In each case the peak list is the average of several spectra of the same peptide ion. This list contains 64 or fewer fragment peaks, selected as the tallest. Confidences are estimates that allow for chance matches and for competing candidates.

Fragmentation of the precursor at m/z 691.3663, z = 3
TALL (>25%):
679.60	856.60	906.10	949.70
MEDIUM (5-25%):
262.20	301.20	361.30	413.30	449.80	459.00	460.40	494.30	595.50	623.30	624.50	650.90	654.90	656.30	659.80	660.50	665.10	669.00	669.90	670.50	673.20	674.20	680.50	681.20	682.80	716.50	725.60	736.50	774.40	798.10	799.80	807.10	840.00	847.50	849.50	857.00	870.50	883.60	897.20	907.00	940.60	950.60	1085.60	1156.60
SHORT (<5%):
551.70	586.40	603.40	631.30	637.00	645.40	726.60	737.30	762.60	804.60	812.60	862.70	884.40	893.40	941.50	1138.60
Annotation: 262.20 = y2 +SR, 361.30 = y3 +V, 460.40 = y4 +V, 623.30 = y5 +Y, 736.50 = y6 +I, 883.60 = y7 +F, 1085.60 = y9 +DS, 1156.60 = y10 +A, 459.00 = b8(2+), 494.30 = b9(2+) +A, 595.50 = b11(2+) +DS, 669.00 = b12(2+) +F, 725.60 = b13(2+) +I, 807.10 = b14(2+) +Y, 856.60 = b15(2+) +V, 906.10 = b16(2+) +V, 949.70 = b17(2+) +S, 586.40 = b11-18(2+), 659.80 = b12-18(2+), 716.50 = b13-18(2+), 798.10 = b14-18(2+), 847.50 = b15-18(2+), 897.20 = b16-18(2+), 940.60 = b17-18(2+), 884.40 = y7 isotope
Likeliest peptide: RM[Oxidation]ELLASVADSFIYVVSR 99%
Mods: oxidation on M2; Elemental formula: C92H150N24O28S; Calculated mass: 2071.0772 Da; Intensity explained: 62%; Backbone bonds with an ion: 9 of 17; Protein match: Tryptophan synthase (trp2, O13831); Position in protein: 163-180; Species: Schizosaccharomyces pombe; Order taken from the database: R1-V8, D10-S11

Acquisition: Species of origin: Schizosaccharomyces pombe. Spectra were acquired by CID fragmentation. Fragment masses are of low resolution, good to about 0.5 m/z.